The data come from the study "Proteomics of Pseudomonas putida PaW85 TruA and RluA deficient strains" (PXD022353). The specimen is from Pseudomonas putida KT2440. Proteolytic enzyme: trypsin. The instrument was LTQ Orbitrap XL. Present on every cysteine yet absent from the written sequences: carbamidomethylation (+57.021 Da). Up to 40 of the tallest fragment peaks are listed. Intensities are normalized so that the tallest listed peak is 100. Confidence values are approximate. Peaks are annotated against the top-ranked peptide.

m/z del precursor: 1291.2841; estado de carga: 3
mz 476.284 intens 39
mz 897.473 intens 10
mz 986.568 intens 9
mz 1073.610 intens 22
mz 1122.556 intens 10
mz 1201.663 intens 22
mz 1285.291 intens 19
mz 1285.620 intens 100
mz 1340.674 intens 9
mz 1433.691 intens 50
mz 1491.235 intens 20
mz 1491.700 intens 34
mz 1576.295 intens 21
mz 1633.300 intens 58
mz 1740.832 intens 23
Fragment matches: 476.28 is y4, 986.57 is y9, 1073.61 is y10 +S, 1201.66 is y11 +Q, 897.47 is y17++, 1340.67 is y24++, 1433.69 is y26++ +GE, 1491.24 is y27++ +D, 1576.30 is y29++ +GL, 1633.30 is y30++ +N, 1740.83 is b33-NH3++, 1285.29 is precursor-H2O+++, 1285.62 is precursor-NH3+++
Top hit: GTAYDVNGLDGETHYEWGIGTSYALQSGPLKDTSIR (highly likely, 90%)
Molecular formula: C170H255N45O59; Matched intensity: 90%; Bond coverage: 10 of 35; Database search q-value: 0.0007; Precursor neutral mass: 3870.830 Da; Order not fixed by the main ion series: G1-V6, G8-L9, G11-E12, T13-I19, G20-L25, G28-D32, T33-R36